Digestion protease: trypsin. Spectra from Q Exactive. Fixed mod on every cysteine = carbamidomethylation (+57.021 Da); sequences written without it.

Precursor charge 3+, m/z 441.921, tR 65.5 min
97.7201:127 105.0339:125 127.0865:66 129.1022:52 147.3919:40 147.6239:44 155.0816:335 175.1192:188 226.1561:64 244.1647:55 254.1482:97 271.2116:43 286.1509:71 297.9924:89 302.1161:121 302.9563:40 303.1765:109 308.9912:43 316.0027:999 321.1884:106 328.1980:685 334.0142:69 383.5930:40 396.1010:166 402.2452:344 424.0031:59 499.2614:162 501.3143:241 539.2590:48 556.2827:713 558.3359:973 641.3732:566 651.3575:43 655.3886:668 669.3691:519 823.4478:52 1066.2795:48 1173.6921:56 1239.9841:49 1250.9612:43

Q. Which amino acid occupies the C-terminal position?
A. R = arginine.

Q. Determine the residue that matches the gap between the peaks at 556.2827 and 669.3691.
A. They sit 113.0864 apart, and that matches leucine or isoleucine (L/I) (residue mass 113.0841).

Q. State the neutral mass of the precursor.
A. Evaluating 3 × (m/z − 1.00728) gives 1322.741 Da.

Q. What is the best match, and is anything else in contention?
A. QRVDGLPGVVQR
Reliability: 99%

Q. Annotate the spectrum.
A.
175.1192	y1 +R
303.1765	y2 +Q
402.2452	y3 +V
501.3143	y4 +V
558.3359	y5 +G
655.3886	y6 +P
328.1980	y6++
499.2614	b4
556.2827	b5 +G
669.3691	b6 +L
823.4478	b8 +PG
286.1509	y2-NH3
539.2590	b5-NH3
651.3575	b6-H2O
641.3732	a6
127.0865	internal PG-CO
155.0816	internal PG
254.1482	internal PGV